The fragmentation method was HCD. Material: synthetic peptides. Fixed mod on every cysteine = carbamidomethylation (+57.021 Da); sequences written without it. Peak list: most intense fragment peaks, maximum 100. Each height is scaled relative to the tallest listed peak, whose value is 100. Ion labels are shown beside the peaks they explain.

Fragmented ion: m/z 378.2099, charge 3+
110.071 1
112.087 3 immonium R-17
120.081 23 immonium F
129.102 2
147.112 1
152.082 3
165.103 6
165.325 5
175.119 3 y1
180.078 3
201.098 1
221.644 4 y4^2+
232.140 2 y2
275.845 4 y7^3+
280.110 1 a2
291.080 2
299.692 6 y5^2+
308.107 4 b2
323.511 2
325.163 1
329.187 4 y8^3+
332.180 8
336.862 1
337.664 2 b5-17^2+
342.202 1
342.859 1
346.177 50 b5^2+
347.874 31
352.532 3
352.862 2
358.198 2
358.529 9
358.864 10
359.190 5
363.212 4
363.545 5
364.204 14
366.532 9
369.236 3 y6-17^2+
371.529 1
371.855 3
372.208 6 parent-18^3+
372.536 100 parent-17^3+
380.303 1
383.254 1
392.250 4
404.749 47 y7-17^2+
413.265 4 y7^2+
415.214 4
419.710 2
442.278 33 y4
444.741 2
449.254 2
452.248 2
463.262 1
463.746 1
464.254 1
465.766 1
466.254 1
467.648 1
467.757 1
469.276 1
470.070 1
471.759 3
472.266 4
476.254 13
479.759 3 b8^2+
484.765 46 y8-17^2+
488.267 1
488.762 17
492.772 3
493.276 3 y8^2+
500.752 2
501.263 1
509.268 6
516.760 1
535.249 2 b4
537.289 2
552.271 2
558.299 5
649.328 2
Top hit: FCARRPIGR (95%)
Calculated monoisotopic mass: 1131.6084 Da
Share of listed intensity explained: 61%
Bond coverage: 6 of 8
Observed mass: 1131.608 Da
Order not fixed by the main ion series: A3-R4, P6-I7